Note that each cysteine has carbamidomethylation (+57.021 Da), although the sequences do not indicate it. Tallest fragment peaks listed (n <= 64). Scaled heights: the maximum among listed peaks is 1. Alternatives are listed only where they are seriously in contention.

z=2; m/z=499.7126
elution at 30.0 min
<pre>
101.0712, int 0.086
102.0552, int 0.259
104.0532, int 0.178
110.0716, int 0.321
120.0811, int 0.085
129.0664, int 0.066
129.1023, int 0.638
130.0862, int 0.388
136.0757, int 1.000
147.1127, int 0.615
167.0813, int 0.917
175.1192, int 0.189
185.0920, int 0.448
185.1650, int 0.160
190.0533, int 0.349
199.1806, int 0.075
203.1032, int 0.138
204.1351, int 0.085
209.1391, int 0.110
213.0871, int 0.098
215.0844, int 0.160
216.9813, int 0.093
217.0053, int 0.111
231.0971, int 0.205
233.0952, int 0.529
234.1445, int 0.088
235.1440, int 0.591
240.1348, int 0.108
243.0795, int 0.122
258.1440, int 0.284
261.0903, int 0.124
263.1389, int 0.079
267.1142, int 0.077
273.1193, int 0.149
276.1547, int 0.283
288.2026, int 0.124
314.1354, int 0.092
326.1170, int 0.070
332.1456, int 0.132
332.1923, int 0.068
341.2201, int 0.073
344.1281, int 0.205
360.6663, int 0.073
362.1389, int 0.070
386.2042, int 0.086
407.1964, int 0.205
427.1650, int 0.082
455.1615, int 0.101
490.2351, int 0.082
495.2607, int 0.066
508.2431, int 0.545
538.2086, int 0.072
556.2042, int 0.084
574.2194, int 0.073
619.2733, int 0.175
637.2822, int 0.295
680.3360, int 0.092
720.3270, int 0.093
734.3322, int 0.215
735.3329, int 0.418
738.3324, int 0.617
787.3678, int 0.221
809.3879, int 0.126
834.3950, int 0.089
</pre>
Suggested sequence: EMTETMEK
Confidence: near certain, 99%
Chemical formula: C39H67N9O17S2; Monoisotopic mass: 997.4096 Da; Mass error: +1.0 ppm; Protein: Unconventional myosin-Va (MYO5A, Q9Y4I1); Location: 1051-1058; Organism: Homo sapiens; Observed mass: 997.411 Da; Order not fixed by the main ion series: E1-M2
Labelled peaks: 147.1127 y1, 276.1547 y2, 407.1964 y3, 508.2431 y4, 637.2822 y5, 738.3324 y6, 261.0903 b2, 362.1389 b3, 129.1023 y1-H2O, 130.0862 y1-NH3, 258.1440 y2-H2O, 490.2351 y4-H2O, 619.2733 y5-H2O, 720.3270 y6-H2O, 360.6663 y6-H2O++, 243.0795 b2-H2O, 344.1281 b3-H2O, 574.2194 b5-H2O, 102.0552 a1, 233.0952 a2, 314.1354 int. TET-H2O, 332.1456 int. TET, 104.0532 immonium M

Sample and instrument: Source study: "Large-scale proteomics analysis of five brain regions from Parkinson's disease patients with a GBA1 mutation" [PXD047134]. Derived from Homo sapiens. Proteins were cut into peptides with trypsin. Instrument and fragmentation method: Q Exactive HF, HCD.